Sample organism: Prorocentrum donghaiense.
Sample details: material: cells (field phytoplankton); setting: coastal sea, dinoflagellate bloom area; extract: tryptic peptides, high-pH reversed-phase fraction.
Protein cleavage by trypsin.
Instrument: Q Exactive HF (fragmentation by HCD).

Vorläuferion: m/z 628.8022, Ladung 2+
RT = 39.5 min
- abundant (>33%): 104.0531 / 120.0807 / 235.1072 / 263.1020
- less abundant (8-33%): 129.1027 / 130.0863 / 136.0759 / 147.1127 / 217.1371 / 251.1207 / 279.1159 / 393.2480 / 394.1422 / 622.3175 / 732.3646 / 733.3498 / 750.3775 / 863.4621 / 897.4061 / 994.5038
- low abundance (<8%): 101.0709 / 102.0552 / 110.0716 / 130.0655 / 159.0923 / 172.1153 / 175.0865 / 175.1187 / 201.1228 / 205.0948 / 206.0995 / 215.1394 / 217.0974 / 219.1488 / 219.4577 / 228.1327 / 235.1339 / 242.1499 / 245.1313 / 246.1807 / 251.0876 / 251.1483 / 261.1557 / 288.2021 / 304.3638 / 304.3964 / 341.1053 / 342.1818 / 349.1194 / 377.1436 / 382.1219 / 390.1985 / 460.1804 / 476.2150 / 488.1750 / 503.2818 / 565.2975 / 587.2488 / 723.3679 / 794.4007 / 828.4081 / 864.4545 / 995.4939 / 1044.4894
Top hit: DFMIQGGDFVK
Est. probability: 0.99
Could also be: n/a
Calculated monoisotopic mass: 1255.5907 Da; Share of listed intensity explained: 77%; Backbone bonds with an ion: 8 of 10; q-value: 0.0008
Ions assigned: a2 (235.1072), b2 (263.1020), imm. M (104.0531), imm. F (120.0807), int FM-CO (251.1207), y6 (622.3175), y8 (863.4621), int MI-CO (217.1371), y7-NH3 (733.3498), b3 (394.1422), y7 (750.3775), y1 (147.1127), y9 (994.5038), y1-H2O (129.1027), y7-H2O (732.3646), int FM (279.1159), y3 (393.2480), y1-NH3 (130.0863), y2 (246.1807), int GGDF (377.1436), int MI (245.1313), imm. Q (101.0709), int IQ (242.1499), y5 (565.2975)